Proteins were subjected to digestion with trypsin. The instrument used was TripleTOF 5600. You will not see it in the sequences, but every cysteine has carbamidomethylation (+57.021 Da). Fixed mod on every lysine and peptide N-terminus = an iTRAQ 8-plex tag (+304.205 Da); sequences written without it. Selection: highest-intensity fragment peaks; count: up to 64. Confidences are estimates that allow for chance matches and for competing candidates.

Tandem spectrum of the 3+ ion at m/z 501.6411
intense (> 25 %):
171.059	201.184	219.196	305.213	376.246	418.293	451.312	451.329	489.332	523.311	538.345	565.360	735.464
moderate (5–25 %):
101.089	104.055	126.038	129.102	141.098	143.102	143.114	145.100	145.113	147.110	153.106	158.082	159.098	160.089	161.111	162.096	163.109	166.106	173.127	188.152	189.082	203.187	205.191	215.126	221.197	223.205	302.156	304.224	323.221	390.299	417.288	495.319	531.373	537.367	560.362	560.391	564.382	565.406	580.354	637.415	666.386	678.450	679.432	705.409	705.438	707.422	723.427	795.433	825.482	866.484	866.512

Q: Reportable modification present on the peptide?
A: No reportable modification.

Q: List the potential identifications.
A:
1) LFIGMVSK [almost certain, 99%]

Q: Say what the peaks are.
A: {"Imm-M": 104.055, "cleaved tag": 305.213, "a1": 390.299, "b1": 418.293, "y1": 451.312, "a2": 537.367, "y2": 538.345, "b2": 565.360, "y3": 637.415, "b3": 678.450, "b4": 735.464, "y5": 825.482, "b5": 866.512}

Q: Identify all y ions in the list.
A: y1, y2, y3 and y5.

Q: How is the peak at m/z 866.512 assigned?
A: The ion observed at m/z 866.512 is b5. It represents the first 5 residues (LFIGM), charge 1+.

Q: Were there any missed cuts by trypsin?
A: Zero missed sites.